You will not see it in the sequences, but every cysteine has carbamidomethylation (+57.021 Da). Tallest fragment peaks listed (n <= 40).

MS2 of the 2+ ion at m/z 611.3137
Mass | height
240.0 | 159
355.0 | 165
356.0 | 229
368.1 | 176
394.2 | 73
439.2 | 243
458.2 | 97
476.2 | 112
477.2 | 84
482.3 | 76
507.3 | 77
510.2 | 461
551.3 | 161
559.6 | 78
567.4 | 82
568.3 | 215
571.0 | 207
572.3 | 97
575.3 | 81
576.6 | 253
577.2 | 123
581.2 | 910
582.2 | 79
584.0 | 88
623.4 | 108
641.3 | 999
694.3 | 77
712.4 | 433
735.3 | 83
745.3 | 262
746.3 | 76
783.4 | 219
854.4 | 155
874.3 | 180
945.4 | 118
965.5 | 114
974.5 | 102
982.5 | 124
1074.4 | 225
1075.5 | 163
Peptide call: QE[Dehydrated]QAAAPGPAATK 90%
Calculated mass: 1220.6149 Da | Mass error: -1.7 ppm | Matched intensity: 58% | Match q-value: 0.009 | Protein match: Cell cycle exit and neuronal differentiation protein 1 (Cend1, Q9JKC6) | Species: Mus musculus | Observed mass: 1220.613 Da
Fragment matches:
641.3  y7
712.4  y8
783.4  y9
854.4  y10
982.5  y11
240.0  b2
368.1  b3
439.2  b4
510.2  b5
581.2  b6
735.3  b8
974.5  b11
623.4  y7-H2O
694.3  y8-H2O
965.5  y11-NH3
482.3  a5
582.2  b6 isotope

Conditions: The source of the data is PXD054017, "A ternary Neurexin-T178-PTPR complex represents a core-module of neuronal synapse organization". Organisms in this study: Mus musculus and Rattus norvegicus. Experimental condition: material: brain membrane fraction; treatment: affinity purification with anti-NRX1A; method: Orbitrap Elite, CID top10. Protease used: trypsin. Low-resolution MS/MS; allow 0.5 m/z on fragment masses.